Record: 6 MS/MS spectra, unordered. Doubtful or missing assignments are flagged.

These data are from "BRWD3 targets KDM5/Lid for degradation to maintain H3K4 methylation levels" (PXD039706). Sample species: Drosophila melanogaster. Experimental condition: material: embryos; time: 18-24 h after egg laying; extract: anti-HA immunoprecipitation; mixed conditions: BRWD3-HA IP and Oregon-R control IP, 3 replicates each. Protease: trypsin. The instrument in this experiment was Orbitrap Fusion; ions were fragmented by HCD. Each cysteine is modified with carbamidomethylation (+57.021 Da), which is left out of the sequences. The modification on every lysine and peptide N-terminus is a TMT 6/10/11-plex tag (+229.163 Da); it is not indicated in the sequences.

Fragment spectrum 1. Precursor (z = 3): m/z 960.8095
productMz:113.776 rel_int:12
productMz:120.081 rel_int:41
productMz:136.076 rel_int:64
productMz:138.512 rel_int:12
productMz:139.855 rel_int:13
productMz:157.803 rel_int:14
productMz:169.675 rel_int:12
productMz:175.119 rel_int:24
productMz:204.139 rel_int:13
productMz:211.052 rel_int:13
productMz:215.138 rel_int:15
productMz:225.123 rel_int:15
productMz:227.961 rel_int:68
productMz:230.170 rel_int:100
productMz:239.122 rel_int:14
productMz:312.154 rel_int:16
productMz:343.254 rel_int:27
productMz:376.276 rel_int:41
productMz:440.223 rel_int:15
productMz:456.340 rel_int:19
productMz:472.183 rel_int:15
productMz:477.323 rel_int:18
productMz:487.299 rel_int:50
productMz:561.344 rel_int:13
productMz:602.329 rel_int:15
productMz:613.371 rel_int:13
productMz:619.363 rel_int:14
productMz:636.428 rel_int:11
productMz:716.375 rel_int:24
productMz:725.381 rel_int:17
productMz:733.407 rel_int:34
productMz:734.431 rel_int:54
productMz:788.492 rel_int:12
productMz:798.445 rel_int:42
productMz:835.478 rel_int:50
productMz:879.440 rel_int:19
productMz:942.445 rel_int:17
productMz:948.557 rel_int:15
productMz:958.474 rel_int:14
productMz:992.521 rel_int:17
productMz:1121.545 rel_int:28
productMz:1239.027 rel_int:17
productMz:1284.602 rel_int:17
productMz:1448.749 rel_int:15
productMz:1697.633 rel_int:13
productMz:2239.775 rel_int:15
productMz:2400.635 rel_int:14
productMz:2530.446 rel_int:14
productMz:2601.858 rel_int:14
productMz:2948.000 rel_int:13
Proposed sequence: LIYDTINQSN(+0.98)GFYYCPVDVNVR (prob. 60%) / LIYDTIN(+0.98)QSNGFYYCPVDVNVR (prob. 10%) / LIYDTINQSNGFYYCPVDVNVR selected as M+1 (prob. 10%)
Deamidation and a 13C precursor both add about 1 Da.
Protein match: Phosphoserine aminotransferase (Psat, Q9VAN0)
Peaks accounted for (first sequence):
productMz:113.776 rel_int:12 label:unknown
productMz:120.081 rel_int:41 label:imm F
productMz:136.076 rel_int:64 label:imm Y
productMz:138.512 rel_int:12 label:unknown
productMz:139.855 rel_int:13 label:unknown
productMz:157.803 rel_int:14 label:unknown
productMz:169.675 rel_int:12 label:unknown
productMz:175.119 rel_int:24 label:y1
productMz:204.139 rel_int:13 label:unknown
productMz:211.052 rel_int:13 label:unknown
productMz:215.138 rel_int:15 label:unknown
productMz:225.123 rel_int:15 label:unknown
productMz:227.961 rel_int:68 label:unknown
productMz:230.170 rel_int:100 label:whole tag
productMz:239.122 rel_int:14 label:unknown
productMz:312.154 rel_int:16 label:int. PVD
productMz:343.254 rel_int:27 label:b1
productMz:376.276 rel_int:41 label:unknown
productMz:440.223 rel_int:15 label:unknown
productMz:456.340 rel_int:19 label:b2
productMz:472.183 rel_int:15 label:int. CPVD
productMz:477.323 rel_int:18 label:unknown
productMz:487.299 rel_int:50 label:y4
productMz:561.344 rel_int:13 label:unknown
productMz:602.329 rel_int:15 label:y5
productMz:613.371 rel_int:13 label:unknown
productMz:619.363 rel_int:14 label:unknown
productMz:636.428 rel_int:11 label:unknown
productMz:716.375 rel_int:24 label:unknown
productMz:725.381 rel_int:17 label:unknown
productMz:733.407 rel_int:34 label:unknown
productMz:734.431 rel_int:54 label:b4
productMz:788.492 rel_int:12 label:unknown
productMz:798.445 rel_int:42 label:y7
productMz:835.478 rel_int:50 label:b5
productMz:879.440 rel_int:19 label:unknown
productMz:942.445 rel_int:17 label:unknown
productMz:948.557 rel_int:15 label:b6
productMz:958.474 rel_int:14 label:y8
productMz:992.521 rel_int:17 label:unknown
productMz:1121.545 rel_int:28 label:y9
productMz:1239.027 rel_int:17 label:unknown
productMz:1284.602 rel_int:17 label:y10
productMz:1448.749 rel_int:15 label:unknown
productMz:1697.633 rel_int:13 label:unknown
productMz:2239.775 rel_int:15 label:unknown
productMz:2400.635 rel_int:14 label:unknown
productMz:2530.446 rel_int:14 label:unknown
productMz:2601.858 rel_int:14 label:unknown
productMz:2948.000 rel_int:13 label:unknown

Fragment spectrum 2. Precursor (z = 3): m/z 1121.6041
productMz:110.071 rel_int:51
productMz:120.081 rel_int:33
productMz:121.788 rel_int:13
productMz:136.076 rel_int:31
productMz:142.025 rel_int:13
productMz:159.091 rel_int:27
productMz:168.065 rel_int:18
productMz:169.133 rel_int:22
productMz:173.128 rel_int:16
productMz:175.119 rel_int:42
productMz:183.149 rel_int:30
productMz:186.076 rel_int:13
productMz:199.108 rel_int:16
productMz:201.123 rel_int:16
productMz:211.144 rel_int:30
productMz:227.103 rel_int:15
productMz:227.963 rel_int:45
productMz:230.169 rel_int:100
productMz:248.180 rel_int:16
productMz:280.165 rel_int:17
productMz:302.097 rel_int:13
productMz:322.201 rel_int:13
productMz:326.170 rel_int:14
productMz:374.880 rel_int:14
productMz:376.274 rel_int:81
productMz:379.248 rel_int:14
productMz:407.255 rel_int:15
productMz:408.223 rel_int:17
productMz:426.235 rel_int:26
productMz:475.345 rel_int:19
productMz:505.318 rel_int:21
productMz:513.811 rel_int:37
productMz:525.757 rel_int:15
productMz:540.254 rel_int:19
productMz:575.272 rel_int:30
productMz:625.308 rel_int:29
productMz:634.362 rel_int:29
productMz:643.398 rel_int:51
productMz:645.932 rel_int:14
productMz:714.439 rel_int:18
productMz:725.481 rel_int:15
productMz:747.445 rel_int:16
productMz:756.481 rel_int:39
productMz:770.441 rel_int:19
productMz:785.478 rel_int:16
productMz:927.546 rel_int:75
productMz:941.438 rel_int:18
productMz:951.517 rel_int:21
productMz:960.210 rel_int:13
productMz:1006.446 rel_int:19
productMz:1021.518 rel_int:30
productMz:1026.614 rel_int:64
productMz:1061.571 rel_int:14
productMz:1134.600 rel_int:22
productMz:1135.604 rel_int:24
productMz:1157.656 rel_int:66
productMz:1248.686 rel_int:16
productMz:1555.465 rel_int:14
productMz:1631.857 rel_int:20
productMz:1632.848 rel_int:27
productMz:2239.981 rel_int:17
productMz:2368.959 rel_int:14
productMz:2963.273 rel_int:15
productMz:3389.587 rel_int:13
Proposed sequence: ATLQIGNVMPLSQM(+15.99)PEGTIICNLEEK selected as M+2 (prob. 75%) / ATLQIGNVMP(+15.99)LSQMPEGTIICNLEEK selected as M+2 (prob. 10%)
Same sequence; the site is what is uncertain.
Peaks accounted for (first sequence):
productMz:110.071 rel_int:51 label:unknown
productMz:120.081 rel_int:33 label:unknown
productMz:121.788 rel_int:13 label:unknown
productMz:136.076 rel_int:31 label:unknown
productMz:142.025 rel_int:13 label:unknown
productMz:159.091 rel_int:27 label:unknown
productMz:168.065 rel_int:18 label:unknown
productMz:169.133 rel_int:22 label:unknown
productMz:173.128 rel_int:16 label:unknown
productMz:175.119 rel_int:42 label:unknown
productMz:183.149 rel_int:30 label:unknown
productMz:186.076 rel_int:13 label:unknown
productMz:199.108 rel_int:16 label:unknown
productMz:201.123 rel_int:16 label:unknown
productMz:211.144 rel_int:30 label:unknown
productMz:227.103 rel_int:15 label:unknown
productMz:227.963 rel_int:45 label:unknown
productMz:230.169 rel_int:100 label:whole tag
productMz:248.180 rel_int:16 label:unknown
productMz:280.165 rel_int:17 label:unknown
productMz:302.097 rel_int:13 label:unknown
productMz:322.201 rel_int:13 label:unknown
productMz:326.170 rel_int:14 label:unknown
productMz:374.880 rel_int:14 label:unknown
productMz:376.274 rel_int:81 label:y1
productMz:379.248 rel_int:14 label:unknown
productMz:407.255 rel_int:15 label:unknown
productMz:408.223 rel_int:17 label:unknown
productMz:426.235 rel_int:26 label:int. PLSQ
productMz:475.345 rel_int:19 label:unknown
productMz:505.318 rel_int:21 label:y2
productMz:513.811 rel_int:37 label:unknown
productMz:525.757 rel_int:15 label:unknown
productMz:540.254 rel_int:19 label:unknown
productMz:575.272 rel_int:30 label:unknown
productMz:625.308 rel_int:29 label:unknown
productMz:634.362 rel_int:29 label:y3
productMz:643.398 rel_int:51 label:b4
productMz:645.932 rel_int:14 label:unknown
productMz:714.439 rel_int:18 label:unknown
productMz:725.481 rel_int:15 label:unknown
productMz:747.445 rel_int:16 label:y4
productMz:756.481 rel_int:39 label:b5
productMz:770.441 rel_int:19 label:unknown
productMz:785.478 rel_int:16 label:unknown
productMz:927.546 rel_int:75 label:b7
productMz:941.438 rel_int:18 label:unknown
productMz:951.517 rel_int:21 label:unknown
productMz:960.210 rel_int:13 label:unknown
productMz:1006.446 rel_int:19 label:unknown
productMz:1021.518 rel_int:30 label:y6
productMz:1026.614 rel_int:64 label:b8
productMz:1061.571 rel_int:14 label:unknown
productMz:1134.600 rel_int:22 label:y7
productMz:1135.604 rel_int:24 label:y7 M+1
productMz:1157.656 rel_int:66 label:b9
productMz:1248.686 rel_int:16 label:unknown
productMz:1555.465 rel_int:14 label:unknown
productMz:1631.857 rel_int:20 label:y12
productMz:1632.848 rel_int:27 label:y12 M+1
productMz:2239.981 rel_int:17 label:unknown
productMz:2368.959 rel_int:14 label:unknown
productMz:2963.273 rel_int:15 label:unknown
productMz:3389.587 rel_int:13 label:unknown

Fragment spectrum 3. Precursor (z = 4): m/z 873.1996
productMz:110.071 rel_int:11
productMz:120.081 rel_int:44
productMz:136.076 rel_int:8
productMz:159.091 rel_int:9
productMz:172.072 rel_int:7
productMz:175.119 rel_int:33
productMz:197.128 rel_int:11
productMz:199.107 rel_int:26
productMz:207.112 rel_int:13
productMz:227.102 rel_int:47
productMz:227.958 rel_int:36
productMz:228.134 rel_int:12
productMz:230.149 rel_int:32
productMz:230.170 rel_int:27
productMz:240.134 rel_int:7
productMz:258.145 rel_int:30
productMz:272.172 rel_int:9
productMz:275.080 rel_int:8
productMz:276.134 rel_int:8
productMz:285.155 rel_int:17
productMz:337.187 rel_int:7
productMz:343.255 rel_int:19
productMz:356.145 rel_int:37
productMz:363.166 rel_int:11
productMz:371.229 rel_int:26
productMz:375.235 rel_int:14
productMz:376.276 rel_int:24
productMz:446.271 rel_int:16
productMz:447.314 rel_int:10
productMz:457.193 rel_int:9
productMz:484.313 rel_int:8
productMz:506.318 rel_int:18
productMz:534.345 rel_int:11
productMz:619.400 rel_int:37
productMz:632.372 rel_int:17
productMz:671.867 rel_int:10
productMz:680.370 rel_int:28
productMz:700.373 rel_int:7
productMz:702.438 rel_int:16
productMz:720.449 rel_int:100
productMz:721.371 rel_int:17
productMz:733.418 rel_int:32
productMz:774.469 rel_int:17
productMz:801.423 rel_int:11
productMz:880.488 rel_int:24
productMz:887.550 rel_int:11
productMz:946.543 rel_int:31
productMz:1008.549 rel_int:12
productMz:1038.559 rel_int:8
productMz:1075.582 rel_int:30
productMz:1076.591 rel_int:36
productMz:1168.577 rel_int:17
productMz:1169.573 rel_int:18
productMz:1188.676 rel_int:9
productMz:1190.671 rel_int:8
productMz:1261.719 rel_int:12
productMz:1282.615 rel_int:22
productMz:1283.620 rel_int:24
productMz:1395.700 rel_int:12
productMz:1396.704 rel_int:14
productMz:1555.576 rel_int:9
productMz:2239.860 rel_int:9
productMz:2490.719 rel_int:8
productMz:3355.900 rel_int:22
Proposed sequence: LYITPEEINGLAGESFQLNCQFTSVASLR selected as M+3 (prob. 55%) / LYITPEEIN(+0.98)GLAGESFQLNCQFTSVASLR selected as M+2 (prob. 30%) / LYITPEEINGLAGESFQ(+0.98)LNCQFTSVASLR selected as M+2 (prob. 10%) / LYITPEEINGLAGESFQLN(+0.98)CQFTSVASLR selected as M+2 (prob. 5%)
Deamidation and a 13C precursor both add about 1 Da.
Protein match: Terribly reduced optic lobes, isoform BD (trol, A0ACD4DAU3)
Peaks accounted for (first sequence):
productMz:110.071 rel_int:11 label:unknown
productMz:120.081 rel_int:44 label:imm F
productMz:136.076 rel_int:8 label:imm Y
productMz:159.091 rel_int:9 label:unknown
productMz:172.072 rel_int:7 label:int. NG
productMz:175.119 rel_int:33 label:y1
productMz:197.128 rel_int:11 label:unknown
productMz:199.107 rel_int:26 label:int. TP
productMz:207.112 rel_int:13 label:unknown
productMz:227.102 rel_int:47 label:int. PE
productMz:227.958 rel_int:36 label:unknown
productMz:228.134 rel_int:12 label:int. IN
productMz:230.149 rel_int:32 label:unknown
productMz:230.170 rel_int:27 label:whole tag
productMz:240.134 rel_int:7 label:int. SVA-H2O
productMz:258.145 rel_int:30 label:int. SVA
productMz:272.172 rel_int:9 label:unknown
productMz:275.080 rel_int:8 label:int. NC
productMz:276.134 rel_int:8 label:int. FQ
productMz:285.155 rel_int:17 label:int. ING
productMz:337.187 rel_int:7 label:unknown
productMz:343.255 rel_int:19 label:b1
productMz:356.145 rel_int:37 label:int. PEE
productMz:363.166 rel_int:11 label:int. SFQ
productMz:371.229 rel_int:26 label:int. VASL
productMz:375.235 rel_int:14 label:y3
productMz:376.276 rel_int:24 label:unknown
productMz:446.271 rel_int:16 label:y4
productMz:447.314 rel_int:10 label:unknown
productMz:457.193 rel_int:9 label:int. TPEE
productMz:484.313 rel_int:8 label:unknown
productMz:506.318 rel_int:18 label:b2
productMz:534.345 rel_int:11 label:unknown
productMz:619.400 rel_int:37 label:b3
productMz:632.372 rel_int:17 label:y6
productMz:671.867 rel_int:10 label:unknown
productMz:680.370 rel_int:28 label:unknown
productMz:700.373 rel_int:7 label:unknown
productMz:702.438 rel_int:16 label:b4-H2O
productMz:720.449 rel_int:100 label:b4
productMz:721.371 rel_int:17 label:unknown
productMz:733.418 rel_int:32 label:y7
productMz:774.469 rel_int:17 label:unknown
productMz:801.423 rel_int:11 label:unknown
productMz:880.488 rel_int:24 label:y8
productMz:887.550 rel_int:11 label:unknown
productMz:946.543 rel_int:31 label:b6
productMz:1008.549 rel_int:12 label:y9
productMz:1038.559 rel_int:8 label:unknown
productMz:1075.582 rel_int:30 label:b7
productMz:1076.591 rel_int:36 label:b7 M+1
productMz:1168.577 rel_int:17 label:y10
productMz:1169.573 rel_int:18 label:y10 M+1
productMz:1188.676 rel_int:9 label:b8
productMz:1190.671 rel_int:8 label:unknown
productMz:1261.719 rel_int:12 label:unknown
productMz:1282.615 rel_int:22 label:y11
productMz:1283.620 rel_int:24 label:y11 M+1
productMz:1395.700 rel_int:12 label:y12
productMz:1396.704 rel_int:14 label:y12 M+1
productMz:1555.576 rel_int:9 label:unknown
productMz:2239.860 rel_int:9 label:unknown
productMz:2490.719 rel_int:8 label:unknown
productMz:3355.900 rel_int:22 label:unknown

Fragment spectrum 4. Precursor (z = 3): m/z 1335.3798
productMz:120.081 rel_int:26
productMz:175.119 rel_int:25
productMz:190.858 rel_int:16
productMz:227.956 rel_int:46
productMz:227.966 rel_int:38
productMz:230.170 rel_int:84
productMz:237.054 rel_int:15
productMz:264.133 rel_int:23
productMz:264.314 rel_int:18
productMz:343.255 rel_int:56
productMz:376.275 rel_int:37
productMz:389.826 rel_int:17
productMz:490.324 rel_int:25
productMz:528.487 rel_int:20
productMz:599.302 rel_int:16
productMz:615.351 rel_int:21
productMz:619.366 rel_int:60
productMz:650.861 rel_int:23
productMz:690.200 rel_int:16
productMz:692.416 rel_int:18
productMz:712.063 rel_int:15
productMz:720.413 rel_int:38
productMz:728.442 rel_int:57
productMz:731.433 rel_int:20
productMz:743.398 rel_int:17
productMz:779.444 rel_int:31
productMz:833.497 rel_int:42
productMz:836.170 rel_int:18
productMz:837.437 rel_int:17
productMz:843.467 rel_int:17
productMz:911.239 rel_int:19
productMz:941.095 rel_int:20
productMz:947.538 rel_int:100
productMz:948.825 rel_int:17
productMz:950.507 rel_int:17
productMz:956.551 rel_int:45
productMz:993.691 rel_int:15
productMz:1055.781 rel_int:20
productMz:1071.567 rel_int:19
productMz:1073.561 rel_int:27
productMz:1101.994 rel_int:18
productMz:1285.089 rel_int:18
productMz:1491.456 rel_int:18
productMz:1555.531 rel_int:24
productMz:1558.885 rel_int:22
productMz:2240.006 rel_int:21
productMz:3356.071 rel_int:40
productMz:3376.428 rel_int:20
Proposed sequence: IFETINPTTAEVIAEIQCADKEDIDIAVQAAR selected as M+1 (prob. 90%)
PTMs: only the fixed ones
Peaks accounted for:
productMz:120.081 rel_int:26 label:imm F
productMz:175.119 rel_int:25 label:y1
productMz:190.858 rel_int:16 label:unknown
productMz:227.956 rel_int:46 label:unknown
productMz:227.966 rel_int:38 label:unknown
productMz:230.170 rel_int:84 label:whole tag
productMz:237.054 rel_int:15 label:unknown
productMz:264.133 rel_int:23 label:unknown
productMz:264.314 rel_int:18 label:unknown
productMz:343.255 rel_int:56 label:b1
productMz:376.275 rel_int:37 label:unknown
productMz:389.826 rel_int:17 label:unknown
productMz:490.324 rel_int:25 label:b2
productMz:528.487 rel_int:20 label:unknown
productMz:599.302 rel_int:16 label:int. PTTAEV
productMz:615.351 rel_int:21 label:y6
productMz:619.366 rel_int:60 label:b3
productMz:650.861 rel_int:23 label:unknown
productMz:690.200 rel_int:16 label:unknown
productMz:692.416 rel_int:18 label:a4
productMz:712.063 rel_int:15 label:unknown
productMz:720.413 rel_int:38 label:b4
productMz:728.442 rel_int:57 label:y7
productMz:731.433 rel_int:20 label:unknown
productMz:743.398 rel_int:17 label:unknown
productMz:779.444 rel_int:31 label:y12²⁺
productMz:833.497 rel_int:42 label:b5
productMz:836.170 rel_int:18 label:unknown
productMz:837.437 rel_int:17 label:unknown
productMz:843.467 rel_int:17 label:y8
productMz:911.239 rel_int:19 label:unknown
productMz:941.095 rel_int:20 label:unknown
productMz:947.538 rel_int:100 label:b6
productMz:948.825 rel_int:17 label:unknown
productMz:950.507 rel_int:17 label:unknown
productMz:956.551 rel_int:45 label:y9
productMz:993.691 rel_int:15 label:unknown
productMz:1055.781 rel_int:20 label:unknown
productMz:1071.567 rel_int:19 label:unknown
productMz:1073.561 rel_int:27 label:unknown
productMz:1101.994 rel_int:18 label:unknown
productMz:1285.089 rel_int:18 label:unknown
productMz:1491.456 rel_int:18 label:unknown
productMz:1555.531 rel_int:24 label:unknown
productMz:1558.885 rel_int:22 label:unknown
productMz:2240.006 rel_int:21 label:unknown
productMz:3356.071 rel_int:40 label:unknown
productMz:3376.428 rel_int:20 label:unknown

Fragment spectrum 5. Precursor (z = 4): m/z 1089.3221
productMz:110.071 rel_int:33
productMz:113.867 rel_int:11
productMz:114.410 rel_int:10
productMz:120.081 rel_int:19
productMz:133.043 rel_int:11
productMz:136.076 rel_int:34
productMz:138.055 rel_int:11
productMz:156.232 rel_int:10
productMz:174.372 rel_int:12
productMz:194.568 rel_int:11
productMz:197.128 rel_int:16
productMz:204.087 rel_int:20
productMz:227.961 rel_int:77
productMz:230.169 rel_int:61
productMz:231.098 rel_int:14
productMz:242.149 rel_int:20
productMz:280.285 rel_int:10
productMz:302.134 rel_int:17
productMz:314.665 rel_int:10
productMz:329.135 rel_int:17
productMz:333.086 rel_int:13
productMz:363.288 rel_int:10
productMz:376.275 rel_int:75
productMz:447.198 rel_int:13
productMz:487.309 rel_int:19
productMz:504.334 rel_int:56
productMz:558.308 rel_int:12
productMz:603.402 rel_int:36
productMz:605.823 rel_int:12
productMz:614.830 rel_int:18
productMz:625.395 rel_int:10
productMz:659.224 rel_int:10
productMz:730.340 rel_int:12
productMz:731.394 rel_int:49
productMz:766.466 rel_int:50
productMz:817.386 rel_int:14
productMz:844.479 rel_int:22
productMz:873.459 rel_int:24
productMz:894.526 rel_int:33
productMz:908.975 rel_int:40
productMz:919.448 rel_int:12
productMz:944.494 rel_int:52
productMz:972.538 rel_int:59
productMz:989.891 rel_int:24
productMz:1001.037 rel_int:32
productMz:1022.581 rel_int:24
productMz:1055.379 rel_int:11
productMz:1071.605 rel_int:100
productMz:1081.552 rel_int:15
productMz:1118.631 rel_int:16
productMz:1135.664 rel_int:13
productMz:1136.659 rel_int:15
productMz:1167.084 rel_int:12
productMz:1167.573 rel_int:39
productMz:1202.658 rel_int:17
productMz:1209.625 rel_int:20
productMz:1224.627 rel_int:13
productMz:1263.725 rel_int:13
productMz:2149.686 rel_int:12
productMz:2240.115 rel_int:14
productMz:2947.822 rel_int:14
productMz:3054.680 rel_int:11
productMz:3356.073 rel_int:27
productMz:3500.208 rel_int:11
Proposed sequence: MQLELQVPPHDLDAALCDGLTETEAIQLQQYVQK selected as M+1 (prob. 99%)
PTMs: only the fixed ones
Peaks accounted for:
productMz:110.071 rel_int:33 label:imm H
productMz:113.867 rel_int:11 label:unknown
productMz:114.410 rel_int:10 label:unknown
productMz:120.081 rel_int:19 label:unknown
productMz:133.043 rel_int:11 label:imm C(cam)
productMz:136.076 rel_int:34 label:imm Y
productMz:138.055 rel_int:11 label:unknown
productMz:156.232 rel_int:10 label:unknown
productMz:174.372 rel_int:12 label:unknown
productMz:194.568 rel_int:11 label:unknown
productMz:197.128 rel_int:16 label:int. VP
productMz:204.087 rel_int:20 label:unknown
productMz:227.961 rel_int:77 label:unknown
productMz:230.169 rel_int:61 label:whole tag
productMz:231.098 rel_int:14 label:int. TE
productMz:242.149 rel_int:20 label:int. QL
productMz:280.285 rel_int:10 label:unknown
productMz:302.134 rel_int:17 label:int. TEA
productMz:314.665 rel_int:10 label:unknown
productMz:329.135 rel_int:17 label:unknown
productMz:333.086 rel_int:13 label:int. CDG
productMz:363.288 rel_int:10 label:unknown
productMz:376.275 rel_int:75 label:y1
productMz:447.198 rel_int:13 label:int. PPHD
productMz:487.309 rel_int:19 label:y2-NH3
productMz:504.334 rel_int:56 label:y2
productMz:558.308 rel_int:12 label:unknown
productMz:603.402 rel_int:36 label:y3
productMz:605.823 rel_int:12 label:unknown
productMz:614.830 rel_int:18 label:unknown
productMz:625.395 rel_int:10 label:unknown
productMz:659.224 rel_int:10 label:unknown
productMz:730.340 rel_int:12 label:unknown
productMz:731.394 rel_int:49 label:b4
productMz:766.466 rel_int:50 label:y4
productMz:817.386 rel_int:14 label:unknown
productMz:844.479 rel_int:22 label:b5
productMz:873.459 rel_int:24 label:b13²⁺
productMz:894.526 rel_int:33 label:y5
productMz:908.975 rel_int:40 label:b14²⁺
productMz:919.448 rel_int:12 label:unknown
productMz:944.494 rel_int:52 label:b15²⁺
productMz:972.538 rel_int:59 label:b6
productMz:989.891 rel_int:24 label:unknown
productMz:1001.037 rel_int:32 label:b16²⁺
productMz:1022.581 rel_int:24 label:y6
productMz:1055.379 rel_int:11 label:unknown
productMz:1071.605 rel_int:100 label:b7
productMz:1081.552 rel_int:15 label:unknown
productMz:1118.631 rel_int:16 label:y7-NH3
productMz:1135.664 rel_int:13 label:y7
productMz:1136.659 rel_int:15 label:y7 M+1
productMz:1167.084 rel_int:12 label:b19²⁺
productMz:1167.573 rel_int:39 label:unknown
productMz:1202.658 rel_int:17 label:unknown
productMz:1209.625 rel_int:20 label:unknown
productMz:1224.627 rel_int:13 label:y19-H2O²⁺
productMz:1263.725 rel_int:13 label:y8
productMz:2149.686 rel_int:12 label:unknown
productMz:2240.115 rel_int:14 label:unknown
productMz:2947.822 rel_int:14 label:unknown
productMz:3054.680 rel_int:11 label:unknown
productMz:3356.073 rel_int:27 label:unknown
productMz:3500.208 rel_int:11 label:unknown

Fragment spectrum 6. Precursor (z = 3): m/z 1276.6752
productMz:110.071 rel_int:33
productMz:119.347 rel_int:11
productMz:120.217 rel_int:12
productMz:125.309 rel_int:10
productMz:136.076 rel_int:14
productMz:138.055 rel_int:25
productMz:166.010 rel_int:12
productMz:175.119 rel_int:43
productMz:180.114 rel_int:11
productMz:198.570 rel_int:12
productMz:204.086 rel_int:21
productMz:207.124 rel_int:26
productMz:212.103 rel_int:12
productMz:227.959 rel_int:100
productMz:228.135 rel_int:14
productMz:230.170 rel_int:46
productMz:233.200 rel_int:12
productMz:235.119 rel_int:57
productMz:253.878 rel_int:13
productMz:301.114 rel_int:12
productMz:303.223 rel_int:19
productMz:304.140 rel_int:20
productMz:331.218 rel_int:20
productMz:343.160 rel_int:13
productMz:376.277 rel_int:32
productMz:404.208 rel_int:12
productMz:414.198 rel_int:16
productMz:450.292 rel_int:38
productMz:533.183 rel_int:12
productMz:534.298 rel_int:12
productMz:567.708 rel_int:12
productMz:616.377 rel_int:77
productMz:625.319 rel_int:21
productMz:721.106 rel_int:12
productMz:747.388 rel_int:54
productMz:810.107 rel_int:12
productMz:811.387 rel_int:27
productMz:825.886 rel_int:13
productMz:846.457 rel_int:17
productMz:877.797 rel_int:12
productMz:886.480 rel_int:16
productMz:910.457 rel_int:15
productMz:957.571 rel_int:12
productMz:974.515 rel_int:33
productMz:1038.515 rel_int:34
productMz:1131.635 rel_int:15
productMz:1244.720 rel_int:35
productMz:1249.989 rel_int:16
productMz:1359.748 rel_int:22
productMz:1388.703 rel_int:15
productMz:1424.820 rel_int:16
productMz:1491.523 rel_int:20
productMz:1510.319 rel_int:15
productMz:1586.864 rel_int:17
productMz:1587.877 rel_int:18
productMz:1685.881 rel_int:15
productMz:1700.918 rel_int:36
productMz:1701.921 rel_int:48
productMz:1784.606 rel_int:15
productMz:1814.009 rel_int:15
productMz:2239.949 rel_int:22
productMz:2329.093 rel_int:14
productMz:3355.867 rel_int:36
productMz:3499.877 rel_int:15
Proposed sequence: TFM(+15.99)ADVQINDALQSPHINNLDLSSLLDNTLLR selected as M+1 (prob. 80%) / TFM(+15.99)ADVQIN(+0.98)DALQSPHINNLDLSSLLDNTLLR (prob. 5%)
Deamidation and a 13C precursor both add about 1 Da.
Protein match: Female sterile (1) M3 (fs(1)M3, Q9W451)
Peaks accounted for (first sequence):
productMz:110.071 rel_int:33 label:imm H
productMz:119.347 rel_int:11 label:unknown
productMz:120.217 rel_int:12 label:unknown
productMz:125.309 rel_int:10 label:unknown
productMz:136.076 rel_int:14 label:unknown
productMz:138.055 rel_int:25 label:unknown
productMz:166.010 rel_int:12 label:unknown
productMz:175.119 rel_int:43 label:y1
productMz:180.114 rel_int:11 label:unknown
productMz:198.570 rel_int:12 label:unknown
productMz:204.086 rel_int:21 label:unknown
productMz:207.124 rel_int:26 label:unknown
productMz:212.103 rel_int:12 label:unknown
productMz:227.959 rel_int:100 label:unknown
productMz:228.135 rel_int:14 label:unknown
productMz:230.170 rel_int:46 label:whole tag
productMz:233.200 rel_int:12 label:unknown
productMz:235.119 rel_int:57 label:unknown
productMz:253.878 rel_int:13 label:unknown
productMz:301.114 rel_int:12 label:int. NDA
productMz:303.223 rel_int:19 label:a1
productMz:304.140 rel_int:20 label:unknown
productMz:331.218 rel_int:20 label:b1
productMz:343.160 rel_int:13 label:int. DVQ
productMz:376.277 rel_int:32 label:unknown
productMz:404.208 rel_int:12 label:unknown
productMz:414.198 rel_int:16 label:int. ADVQ
productMz:450.292 rel_int:38 label:a2
productMz:533.183 rel_int:12 label:unknown
productMz:534.298 rel_int:12 label:unknown
productMz:567.708 rel_int:12 label:unknown
productMz:616.377 rel_int:77 label:y5
productMz:625.319 rel_int:21 label:b3
productMz:721.106 rel_int:12 label:unknown
productMz:747.388 rel_int:54 label:b5-CH4SO
productMz:810.107 rel_int:12 label:unknown
productMz:811.387 rel_int:27 label:b5
productMz:825.886 rel_int:13 label:unknown
productMz:846.457 rel_int:17 label:b6-CH4SO
productMz:877.797 rel_int:12 label:unknown
productMz:886.480 rel_int:16 label:unknown
productMz:910.457 rel_int:15 label:b6
productMz:957.571 rel_int:12 label:y8
productMz:974.515 rel_int:33 label:b7-CH4SO
productMz:1038.515 rel_int:34 label:b7
productMz:1131.635 rel_int:15 label:y10
productMz:1244.720 rel_int:35 label:y11
productMz:1249.989 rel_int:16 label:unknown
productMz:1359.748 rel_int:22 label:y12
productMz:1388.703 rel_int:15 label:unknown
productMz:1424.820 rel_int:16 label:unknown
productMz:1491.523 rel_int:20 label:unknown
productMz:1510.319 rel_int:15 label:unknown
productMz:1586.864 rel_int:17 label:y14
productMz:1587.877 rel_int:18 label:y14 M+1
productMz:1685.881 rel_int:15 label:unknown
productMz:1700.918 rel_int:36 label:y15
productMz:1701.921 rel_int:48 label:y15 M+1
productMz:1784.606 rel_int:15 label:unknown
productMz:1814.009 rel_int:15 label:y16
productMz:2239.949 rel_int:22 label:unknown
productMz:2329.093 rel_int:14 label:unknown
productMz:3355.867 rel_int:36 label:unknown
productMz:3499.877 rel_int:15 label:unknown